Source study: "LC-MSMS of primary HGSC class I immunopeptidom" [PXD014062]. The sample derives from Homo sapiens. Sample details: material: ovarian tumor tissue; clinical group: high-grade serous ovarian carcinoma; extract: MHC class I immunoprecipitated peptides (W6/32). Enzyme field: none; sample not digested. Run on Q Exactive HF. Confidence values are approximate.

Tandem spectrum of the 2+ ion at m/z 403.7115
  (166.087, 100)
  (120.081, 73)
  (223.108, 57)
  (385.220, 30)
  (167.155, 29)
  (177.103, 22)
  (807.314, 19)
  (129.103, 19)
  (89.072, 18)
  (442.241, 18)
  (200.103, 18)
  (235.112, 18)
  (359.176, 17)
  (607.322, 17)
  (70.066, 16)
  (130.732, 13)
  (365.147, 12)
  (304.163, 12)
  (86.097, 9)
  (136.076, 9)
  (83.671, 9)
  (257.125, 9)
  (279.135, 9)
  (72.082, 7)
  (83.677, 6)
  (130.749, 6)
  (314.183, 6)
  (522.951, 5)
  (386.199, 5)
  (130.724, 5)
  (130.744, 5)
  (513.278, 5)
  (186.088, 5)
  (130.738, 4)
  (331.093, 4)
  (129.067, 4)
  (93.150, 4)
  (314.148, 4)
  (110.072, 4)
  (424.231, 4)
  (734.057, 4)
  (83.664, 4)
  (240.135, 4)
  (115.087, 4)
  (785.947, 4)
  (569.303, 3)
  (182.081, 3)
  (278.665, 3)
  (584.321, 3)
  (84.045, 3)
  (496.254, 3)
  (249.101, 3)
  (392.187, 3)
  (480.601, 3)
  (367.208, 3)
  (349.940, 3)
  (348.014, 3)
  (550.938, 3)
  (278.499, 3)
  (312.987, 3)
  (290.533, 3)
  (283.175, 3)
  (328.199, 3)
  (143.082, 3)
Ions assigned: 166.087 = y1 | 223.108 = y2 | 607.322 = y7 | 304.163 = y7^2 | 200.103 = b2 | 328.199 = b3 | 385.220 = b4 | 442.241 = b5 | 513.278 = b6 | 584.321 = b7 | 367.208 = b4-18 | 424.231 = b5-18 | 496.254 = b6-17 | 115.087 = int. AA-28 | 129.067 = int. GA | 143.082 = int. AA | 186.088 = int. GGA | 257.125 = int. GGAA | 314.183 = int. QKG | 84.045 = Q-17 immonium | 120.081 = F immonium
Likeliest peptide: AQKGGAAGF
Certainty: 99%
Also possible: none close
Calculated mass: 805.4083 Da
Backbone bonds with an ion: 7 of 8